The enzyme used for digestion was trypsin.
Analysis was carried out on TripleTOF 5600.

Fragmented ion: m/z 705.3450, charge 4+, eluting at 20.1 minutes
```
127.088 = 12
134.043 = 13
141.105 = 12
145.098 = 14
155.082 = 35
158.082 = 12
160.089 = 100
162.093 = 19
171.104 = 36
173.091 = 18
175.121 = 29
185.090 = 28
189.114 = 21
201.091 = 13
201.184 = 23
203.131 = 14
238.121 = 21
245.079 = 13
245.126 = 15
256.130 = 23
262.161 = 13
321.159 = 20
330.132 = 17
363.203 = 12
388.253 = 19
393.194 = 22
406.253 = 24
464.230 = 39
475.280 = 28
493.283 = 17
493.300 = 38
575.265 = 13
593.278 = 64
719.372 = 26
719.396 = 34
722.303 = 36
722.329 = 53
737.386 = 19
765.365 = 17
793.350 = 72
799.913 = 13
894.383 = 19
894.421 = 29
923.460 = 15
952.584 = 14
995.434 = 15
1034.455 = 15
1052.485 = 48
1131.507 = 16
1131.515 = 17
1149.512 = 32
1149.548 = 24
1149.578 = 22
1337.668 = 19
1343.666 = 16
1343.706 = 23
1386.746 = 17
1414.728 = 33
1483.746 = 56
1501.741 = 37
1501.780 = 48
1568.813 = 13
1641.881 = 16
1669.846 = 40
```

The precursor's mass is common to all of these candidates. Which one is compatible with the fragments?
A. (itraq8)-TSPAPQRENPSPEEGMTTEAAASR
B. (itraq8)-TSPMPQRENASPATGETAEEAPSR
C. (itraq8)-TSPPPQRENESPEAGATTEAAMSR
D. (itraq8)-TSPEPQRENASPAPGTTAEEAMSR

Candidate D, (itraq8)-TSPEPQRENASPAPGTTAEEAMSR.

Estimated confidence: 99%
Fragment matches: 793.350: y(7); 593.278: y(5); 1483.746: b(11)-H2O; 1052.485: y(10); 1669.846: b(13); 464.230: y(4); 493.300: b(2); 1501.741: b(11); 722.303: y(6); 155.082: internal-PG; 719.396: b(4); 1414.728: b(10); 1149.512: y(11); 175.121: y(1); 475.280: b(2)-H2O; 406.253: b(1); 256.130: internal-ASP; 393.194: y(3); 238.121: internal-ASP-H2O; 894.383: y(8); 173.091: internal-TA; 330.132: internal-AEE; 1131.507: y(11)-H2O; 1343.666: b(9); 995.434: y(9); 1034.455: y(10)-H2O; 245.126: y(2)-NH3; 145.098: internal-TA-CO; 575.265: y(11)²⁺; 799.913: b(12)²⁺; 127.088: internal-PG-CO